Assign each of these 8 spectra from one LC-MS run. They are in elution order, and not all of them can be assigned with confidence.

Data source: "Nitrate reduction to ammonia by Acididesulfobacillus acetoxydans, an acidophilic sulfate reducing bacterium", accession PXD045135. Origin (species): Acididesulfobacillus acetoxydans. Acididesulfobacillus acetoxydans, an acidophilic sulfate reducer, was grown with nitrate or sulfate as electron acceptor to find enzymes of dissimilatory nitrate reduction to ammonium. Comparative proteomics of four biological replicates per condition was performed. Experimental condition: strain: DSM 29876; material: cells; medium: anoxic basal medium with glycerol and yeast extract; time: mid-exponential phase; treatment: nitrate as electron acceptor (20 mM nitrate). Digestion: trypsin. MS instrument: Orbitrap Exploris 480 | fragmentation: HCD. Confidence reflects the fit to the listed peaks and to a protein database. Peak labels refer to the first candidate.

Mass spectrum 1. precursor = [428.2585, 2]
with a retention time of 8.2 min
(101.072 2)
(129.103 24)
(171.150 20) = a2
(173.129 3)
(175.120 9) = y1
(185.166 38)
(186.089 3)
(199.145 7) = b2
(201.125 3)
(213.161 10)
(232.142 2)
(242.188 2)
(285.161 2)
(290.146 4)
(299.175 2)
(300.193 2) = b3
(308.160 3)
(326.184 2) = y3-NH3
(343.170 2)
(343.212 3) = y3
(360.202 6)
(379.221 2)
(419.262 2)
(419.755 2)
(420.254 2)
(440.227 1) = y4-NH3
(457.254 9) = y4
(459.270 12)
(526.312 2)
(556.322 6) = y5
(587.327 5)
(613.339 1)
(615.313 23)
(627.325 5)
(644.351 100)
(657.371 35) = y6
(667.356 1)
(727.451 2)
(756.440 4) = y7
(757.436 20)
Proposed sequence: VVTVNPAR
Probability correct: 0.99

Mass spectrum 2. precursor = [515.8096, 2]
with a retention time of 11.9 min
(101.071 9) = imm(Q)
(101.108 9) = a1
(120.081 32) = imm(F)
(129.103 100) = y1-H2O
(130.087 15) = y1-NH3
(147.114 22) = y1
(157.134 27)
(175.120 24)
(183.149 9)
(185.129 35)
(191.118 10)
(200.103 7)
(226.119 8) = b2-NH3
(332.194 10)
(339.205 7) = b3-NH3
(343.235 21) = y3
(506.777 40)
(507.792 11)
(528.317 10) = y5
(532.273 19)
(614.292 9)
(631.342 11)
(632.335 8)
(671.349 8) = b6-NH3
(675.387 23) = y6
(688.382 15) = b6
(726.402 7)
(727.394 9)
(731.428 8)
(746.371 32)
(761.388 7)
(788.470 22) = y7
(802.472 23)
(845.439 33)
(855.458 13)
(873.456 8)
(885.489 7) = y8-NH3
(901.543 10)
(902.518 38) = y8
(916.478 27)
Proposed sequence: KNIFGQPVK
Probability correct: 0.99

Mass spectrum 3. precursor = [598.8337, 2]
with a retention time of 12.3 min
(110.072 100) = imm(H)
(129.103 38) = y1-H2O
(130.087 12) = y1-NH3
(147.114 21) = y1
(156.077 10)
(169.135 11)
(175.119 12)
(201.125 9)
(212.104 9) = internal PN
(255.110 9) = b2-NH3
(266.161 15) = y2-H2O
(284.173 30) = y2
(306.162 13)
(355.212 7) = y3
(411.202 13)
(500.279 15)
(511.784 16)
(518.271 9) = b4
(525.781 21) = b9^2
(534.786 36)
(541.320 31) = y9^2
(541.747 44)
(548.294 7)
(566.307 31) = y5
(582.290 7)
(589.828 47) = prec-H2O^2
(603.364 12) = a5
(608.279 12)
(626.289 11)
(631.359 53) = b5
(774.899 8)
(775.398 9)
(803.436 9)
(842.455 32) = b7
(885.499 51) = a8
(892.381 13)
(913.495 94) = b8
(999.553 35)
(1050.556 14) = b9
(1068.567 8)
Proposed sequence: DRFVIPNAHK
Probability correct: 0.99

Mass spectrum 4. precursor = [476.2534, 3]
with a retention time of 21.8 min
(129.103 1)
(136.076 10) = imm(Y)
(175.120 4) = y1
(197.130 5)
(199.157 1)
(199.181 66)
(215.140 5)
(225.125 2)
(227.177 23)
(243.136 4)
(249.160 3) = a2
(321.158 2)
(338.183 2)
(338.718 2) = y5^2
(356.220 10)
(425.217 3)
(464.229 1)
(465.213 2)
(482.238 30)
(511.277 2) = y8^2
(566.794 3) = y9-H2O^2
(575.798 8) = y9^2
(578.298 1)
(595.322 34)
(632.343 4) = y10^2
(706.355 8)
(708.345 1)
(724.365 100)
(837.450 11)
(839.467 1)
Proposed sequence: YLETEDFVVRR
Probability correct: 0.90
Another precursor seems to contribute: LIEIGSYR, charge 2, m/z 475.77; its peaks: 227.177 = b2 | 338.183 = y2 | 356.220 = b3 | 425.217 = y3 | 482.238 = y4 | 595.322 = y5 | 724.365 = y6 | 837.450 = y7

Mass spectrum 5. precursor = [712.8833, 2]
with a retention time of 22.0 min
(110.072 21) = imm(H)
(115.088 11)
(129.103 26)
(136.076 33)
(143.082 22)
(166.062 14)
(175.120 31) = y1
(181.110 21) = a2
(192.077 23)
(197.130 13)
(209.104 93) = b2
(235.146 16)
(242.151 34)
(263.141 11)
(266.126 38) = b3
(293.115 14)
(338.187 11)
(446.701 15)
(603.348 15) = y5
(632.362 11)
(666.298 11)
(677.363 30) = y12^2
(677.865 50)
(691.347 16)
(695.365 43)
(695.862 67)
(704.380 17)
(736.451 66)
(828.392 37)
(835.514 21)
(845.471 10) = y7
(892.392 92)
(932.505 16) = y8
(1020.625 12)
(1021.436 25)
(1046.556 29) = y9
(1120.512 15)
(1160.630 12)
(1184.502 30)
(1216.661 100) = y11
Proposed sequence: AHGLNSEILSIDR
Probability correct: 0.99
Another precursor seems to contribute: AAVYEPEM[+15.9949]WDAK, charge 2, m/z 713.32; its peaks: 143.082 = b2 | 242.151 = b3 | 666.298 = y5 | 892.392 = y7 | 1021.436 = y8 | 1184.502 = y9

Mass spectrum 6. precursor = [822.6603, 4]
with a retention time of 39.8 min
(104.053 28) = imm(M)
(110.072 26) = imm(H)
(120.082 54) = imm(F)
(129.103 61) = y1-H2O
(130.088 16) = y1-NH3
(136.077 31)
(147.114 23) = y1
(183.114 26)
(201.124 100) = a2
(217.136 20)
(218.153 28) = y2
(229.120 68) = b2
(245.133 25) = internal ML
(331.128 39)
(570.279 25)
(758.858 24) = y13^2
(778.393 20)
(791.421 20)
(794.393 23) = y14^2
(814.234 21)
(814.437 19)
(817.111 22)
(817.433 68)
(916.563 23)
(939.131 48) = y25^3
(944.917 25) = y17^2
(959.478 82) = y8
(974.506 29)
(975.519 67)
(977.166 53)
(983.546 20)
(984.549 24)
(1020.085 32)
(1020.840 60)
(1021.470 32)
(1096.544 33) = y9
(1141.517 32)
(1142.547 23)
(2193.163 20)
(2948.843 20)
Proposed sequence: EVMLGIRPEFINDDAAFMAAHPDWTLEAK
Probability correct: 0.90

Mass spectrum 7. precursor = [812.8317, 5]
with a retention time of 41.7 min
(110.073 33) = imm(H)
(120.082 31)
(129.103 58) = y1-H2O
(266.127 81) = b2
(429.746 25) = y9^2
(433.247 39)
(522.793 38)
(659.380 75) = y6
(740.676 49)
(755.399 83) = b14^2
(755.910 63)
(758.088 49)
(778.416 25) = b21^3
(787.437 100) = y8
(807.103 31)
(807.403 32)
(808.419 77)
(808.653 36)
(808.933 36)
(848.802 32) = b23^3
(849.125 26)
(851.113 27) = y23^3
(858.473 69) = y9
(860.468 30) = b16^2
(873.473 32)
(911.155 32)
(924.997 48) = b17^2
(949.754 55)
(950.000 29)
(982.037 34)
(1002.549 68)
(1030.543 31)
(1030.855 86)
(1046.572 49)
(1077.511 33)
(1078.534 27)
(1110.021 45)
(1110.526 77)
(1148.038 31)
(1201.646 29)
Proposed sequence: HQPVARPHSLLTGDPLELKWGPNWEDDLAGAPETGKK
Probability correct: 0.90

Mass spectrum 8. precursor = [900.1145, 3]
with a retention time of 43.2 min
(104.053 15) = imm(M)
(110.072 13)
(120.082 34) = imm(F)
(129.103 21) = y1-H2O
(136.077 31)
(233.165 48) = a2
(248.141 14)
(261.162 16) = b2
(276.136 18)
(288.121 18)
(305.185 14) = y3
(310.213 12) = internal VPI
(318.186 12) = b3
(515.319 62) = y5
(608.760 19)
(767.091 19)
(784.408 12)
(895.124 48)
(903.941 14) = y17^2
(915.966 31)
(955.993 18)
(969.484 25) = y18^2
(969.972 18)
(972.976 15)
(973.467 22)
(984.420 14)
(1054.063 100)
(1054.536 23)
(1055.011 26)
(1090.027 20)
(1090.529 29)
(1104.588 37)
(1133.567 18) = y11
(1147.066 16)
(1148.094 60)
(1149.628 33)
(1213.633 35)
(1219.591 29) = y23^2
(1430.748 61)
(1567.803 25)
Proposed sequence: LFGSENIMGIM[+15.9949]DKLGMDDTVPIASK
Probability correct: 0.45
Lower-ranked matches: LFGSENIM[+15.9949]GIMDKLGMDDTVPIASK (0.45)